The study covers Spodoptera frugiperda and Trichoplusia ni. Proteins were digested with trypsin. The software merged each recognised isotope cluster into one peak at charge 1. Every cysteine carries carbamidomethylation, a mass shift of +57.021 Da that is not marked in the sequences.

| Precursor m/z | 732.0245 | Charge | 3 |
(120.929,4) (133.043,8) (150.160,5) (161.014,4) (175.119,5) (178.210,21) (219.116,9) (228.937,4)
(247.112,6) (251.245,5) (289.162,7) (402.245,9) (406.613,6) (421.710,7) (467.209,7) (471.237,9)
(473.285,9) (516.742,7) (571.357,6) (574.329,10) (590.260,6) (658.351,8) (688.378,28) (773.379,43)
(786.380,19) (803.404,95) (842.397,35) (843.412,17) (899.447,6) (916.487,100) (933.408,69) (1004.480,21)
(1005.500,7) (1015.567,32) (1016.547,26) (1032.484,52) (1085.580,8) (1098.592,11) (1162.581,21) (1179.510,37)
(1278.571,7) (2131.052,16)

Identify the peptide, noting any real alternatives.
RLTESADCVM[Oxidation]VLDNTALNR [very strong]

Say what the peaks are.
y1 175.12, y2 289.16, y3 402.25, y4 473.29, y5 574.33, y6 688.38, y7 803.40, y8 916.49, y9 1015.57, y10 1162.58, b6 658.35, b7 773.38, b8 933.41, b8++ 467.21, b9 1032.48, b9++ 516.74, b10 1179.51, b10++ 590.26, b11 1278.57, y7-NH3 786.38, y8-NH3 899.45, y10-CH4SO 1098.59, a9 1004.48, internal VM[Oxidation]-CO 219.12, internal VM[Oxidation] 247.11, Imm-C(cam) 133.04

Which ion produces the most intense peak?
The ion at m/z 916.487 is y8, corresponding to the last 8 residues (LDNTALNR), charge 1+.

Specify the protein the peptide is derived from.
Tubulin gamma chain (LOC118275941, A0A2H1W935, Spodoptera frugiperda), residues 194 to 212 (not unique: other genes encoding it, 1).

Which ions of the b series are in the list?
b6, b7, b8, b9, b10 and b11.